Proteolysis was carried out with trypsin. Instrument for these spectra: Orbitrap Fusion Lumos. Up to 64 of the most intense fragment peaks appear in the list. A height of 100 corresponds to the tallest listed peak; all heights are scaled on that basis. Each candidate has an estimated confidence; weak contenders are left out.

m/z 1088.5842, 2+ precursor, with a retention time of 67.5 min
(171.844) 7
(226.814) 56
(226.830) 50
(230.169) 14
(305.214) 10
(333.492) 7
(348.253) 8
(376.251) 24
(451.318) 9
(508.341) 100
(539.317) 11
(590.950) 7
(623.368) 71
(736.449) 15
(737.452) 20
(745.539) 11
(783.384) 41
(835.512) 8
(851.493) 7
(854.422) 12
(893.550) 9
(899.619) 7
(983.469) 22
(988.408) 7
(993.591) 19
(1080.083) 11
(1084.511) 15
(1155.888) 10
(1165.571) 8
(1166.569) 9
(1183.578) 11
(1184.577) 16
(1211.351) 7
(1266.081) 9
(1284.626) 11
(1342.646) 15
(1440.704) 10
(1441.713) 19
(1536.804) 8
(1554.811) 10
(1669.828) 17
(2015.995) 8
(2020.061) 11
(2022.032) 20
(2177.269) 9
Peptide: [+304.2071]-AYEDAETVTGVIN[+0.9840]GK[+304.2071] (near certain)
Error: -0.8 ppm; Intensity explained: 53%; Backbone bonds with an ion: 13 of 14; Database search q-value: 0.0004; Observed mass: 2175.154 Da; Residues whose order the peaks leave open: E3-D4
Ion assignments: cleaved tag at 305.214 | a1 at 348.253 | b1 at 376.251 | y1 at 451.318 | y2 at 508.341 | b2 at 539.317 | y3 at 623.368 | y4 at 736.449 | b4 at 783.384 | y5 at 835.512 | b5 at 854.422 | b6 at 983.469 | y7 at 993.591 | b7 at 1084.511 | b8-H2O at 1165.571 | b8-H2O M+1 at 1166.569 | b8 at 1183.578 | b9 at 1284.626 | b11 at 1440.704